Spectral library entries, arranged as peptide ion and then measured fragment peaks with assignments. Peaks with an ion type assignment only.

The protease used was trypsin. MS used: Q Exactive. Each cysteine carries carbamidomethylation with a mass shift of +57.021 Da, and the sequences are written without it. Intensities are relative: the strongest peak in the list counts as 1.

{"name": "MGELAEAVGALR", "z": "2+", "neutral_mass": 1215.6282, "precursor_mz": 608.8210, "mz": [175.119,189.070,318.114,416.263,515.330,586.369,715.409,786.455,899.532], "ab": [0.65,0.57,0.93,0.26,0.25,0.77,0.53,1.00,0.31], "label": ["y1","b2","b3","y4","y5","y6","y7","y8","y9"]}
Certainty: near certain, 99%